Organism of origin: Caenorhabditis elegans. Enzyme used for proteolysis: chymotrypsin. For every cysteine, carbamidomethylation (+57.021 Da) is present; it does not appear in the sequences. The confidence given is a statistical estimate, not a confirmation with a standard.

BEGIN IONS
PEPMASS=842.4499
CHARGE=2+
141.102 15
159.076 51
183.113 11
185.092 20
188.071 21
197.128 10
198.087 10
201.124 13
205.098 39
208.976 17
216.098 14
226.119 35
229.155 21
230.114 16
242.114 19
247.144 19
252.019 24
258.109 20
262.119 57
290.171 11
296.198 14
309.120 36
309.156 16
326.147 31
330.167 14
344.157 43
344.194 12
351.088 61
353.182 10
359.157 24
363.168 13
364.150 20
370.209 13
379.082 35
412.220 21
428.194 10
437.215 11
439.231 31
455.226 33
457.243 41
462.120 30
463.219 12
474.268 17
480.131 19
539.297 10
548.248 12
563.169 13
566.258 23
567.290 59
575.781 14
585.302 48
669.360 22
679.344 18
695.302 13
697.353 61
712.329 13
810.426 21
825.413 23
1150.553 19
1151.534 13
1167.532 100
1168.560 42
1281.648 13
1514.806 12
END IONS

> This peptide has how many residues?
Peptide length = 15 residues.

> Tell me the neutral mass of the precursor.
Take the m/z, subtract 1.00728, multiply what remains by 2, and you get 1682.885 Da.

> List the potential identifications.
QSQIQPQTQELISAL (85%) or QSQIQPQTQELLSAL (15%)

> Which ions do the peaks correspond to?
198.09 b2-H2O
216.10 b2
290.17 y3
326.15 b3-H2O
344.16 b3
359.16 internal-TQE
370.21 internal-QIQ
439.23 b4-H2O
455.23 internal-QPQT
457.24 b4
567.29 b5-H2O
585.30 b5
697.35 internal-PQTQEL
1150.55 b10-H2O
1151.53 b10-NH3
1168.56 b10
1281.65 b11

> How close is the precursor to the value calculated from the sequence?
The calculated value is m/z 842.4492, and the resulting error is +0.8 ppm.

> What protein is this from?
MFS domain-containing protein (CELE_Y69E1A.1, Q9XW39), residues 91 to 105; it is shared, with other genes numbering 2.